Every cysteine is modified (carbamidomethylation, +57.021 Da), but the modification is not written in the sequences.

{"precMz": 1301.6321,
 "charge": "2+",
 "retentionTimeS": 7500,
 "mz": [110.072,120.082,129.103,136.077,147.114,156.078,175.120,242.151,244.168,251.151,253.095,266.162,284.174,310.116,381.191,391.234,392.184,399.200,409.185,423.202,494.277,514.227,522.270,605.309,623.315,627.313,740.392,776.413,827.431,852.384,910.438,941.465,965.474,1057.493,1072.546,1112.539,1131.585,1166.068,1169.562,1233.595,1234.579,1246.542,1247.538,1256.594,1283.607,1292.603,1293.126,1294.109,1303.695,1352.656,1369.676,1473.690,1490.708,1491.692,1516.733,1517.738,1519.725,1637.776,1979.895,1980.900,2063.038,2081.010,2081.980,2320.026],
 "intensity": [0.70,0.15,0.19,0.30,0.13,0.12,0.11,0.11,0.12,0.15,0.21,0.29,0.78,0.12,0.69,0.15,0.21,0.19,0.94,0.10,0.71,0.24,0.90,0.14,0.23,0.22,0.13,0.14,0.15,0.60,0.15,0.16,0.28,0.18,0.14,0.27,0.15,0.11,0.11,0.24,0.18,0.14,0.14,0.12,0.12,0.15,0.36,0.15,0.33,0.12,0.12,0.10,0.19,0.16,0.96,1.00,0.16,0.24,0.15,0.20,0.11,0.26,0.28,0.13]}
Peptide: VGDHITGGDIFGSIYENSLLDDHK [99%]
Mods: none
Theoretical neutral mass: 2601.2347 Da
Intensity explained: 65%
Cleavages seen: 18 of 23
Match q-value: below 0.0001
Neutral mass: 2601.250 Da
Order not shown by the fragments: V1-D3, G7-D9, Y15-E16
Peak labels:
y1 +K 147.114
y2 +H 284.174
y3 +D 399.200
y4 +D 514.227
y5 +L 627.313
y6 +L 740.392
y7 +S 827.431
y8 +N 941.465
y10 +YE 1233.595
y13 +GSI 1490.708
y14 +F 1637.776
y19 2081.010
y21 2+ +HI 1166.068
b4 409.185
b5 +I 522.270
b6 +T 623.315
b9 +GGD 852.384
b10 +I 965.474
b11 +F 1112.539
b12 +G 1169.562
b13 +S 1256.594
b14 +I 1369.676
y2-H2O 266.162
y3-H2O 381.191
y13-NH3 1473.690
b6-H2O 605.309
a2 129.103
a5 494.277
precursor-H2O 2+ 1292.603
precursor-NH3 2+ 1293.126
int. HI 251.151
int. DH 253.095
int. GDH 310.116
int. GDHI 423.202
imm. H 110.072
imm. F 120.082
imm. Y 136.077

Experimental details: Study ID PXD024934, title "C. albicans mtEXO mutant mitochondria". This one is from Candida albicans. Experimental condition: material: isolated mitochondria; extract: FASP trypsin digest. Cleavage enzyme: trypsin. Acquisition details: instrument LTQ Orbitrap Elite, fragmentation HCD.